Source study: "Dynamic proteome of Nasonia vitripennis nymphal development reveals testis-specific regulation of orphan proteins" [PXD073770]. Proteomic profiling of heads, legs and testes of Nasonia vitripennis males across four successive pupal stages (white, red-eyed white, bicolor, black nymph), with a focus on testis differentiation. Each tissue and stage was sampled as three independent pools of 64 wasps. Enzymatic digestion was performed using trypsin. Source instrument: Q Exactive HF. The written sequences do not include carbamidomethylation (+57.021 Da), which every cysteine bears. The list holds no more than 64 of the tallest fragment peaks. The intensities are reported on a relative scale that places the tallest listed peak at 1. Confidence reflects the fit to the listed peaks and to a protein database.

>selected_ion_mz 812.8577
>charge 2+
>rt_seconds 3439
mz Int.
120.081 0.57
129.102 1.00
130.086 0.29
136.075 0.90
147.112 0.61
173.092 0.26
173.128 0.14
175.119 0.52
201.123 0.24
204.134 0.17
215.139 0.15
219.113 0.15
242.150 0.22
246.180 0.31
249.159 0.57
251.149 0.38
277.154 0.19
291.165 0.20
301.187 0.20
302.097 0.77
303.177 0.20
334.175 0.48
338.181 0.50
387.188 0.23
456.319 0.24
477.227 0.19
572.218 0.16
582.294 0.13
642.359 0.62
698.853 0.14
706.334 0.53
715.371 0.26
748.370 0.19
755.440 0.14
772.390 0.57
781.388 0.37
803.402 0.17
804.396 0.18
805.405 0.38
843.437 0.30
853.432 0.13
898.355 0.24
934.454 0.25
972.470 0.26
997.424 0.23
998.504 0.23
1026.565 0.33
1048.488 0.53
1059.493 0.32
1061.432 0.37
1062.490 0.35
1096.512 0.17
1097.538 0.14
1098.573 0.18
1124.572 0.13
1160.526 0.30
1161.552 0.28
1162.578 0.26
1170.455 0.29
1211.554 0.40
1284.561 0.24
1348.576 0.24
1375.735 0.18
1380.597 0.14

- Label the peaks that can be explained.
  imm(Y) 136.075, a2 249.159, y1 175.119, y2 338.181, b3 334.175, y9 1061.432, y12 1348.576, y12-CH4SO 1284.561, b2 277.154

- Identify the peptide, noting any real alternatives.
  YIGMVYSGM[+15.9949]GPDYR (secure)
Probably mixed in: ADDLYNEVTQDASGK (2+), giving y1 147.112, y2 204.134, y3 291.165, b3 302.097, y5 477.227, y7 706.334, y8 805.405, y10 1048.488, y11 1211.554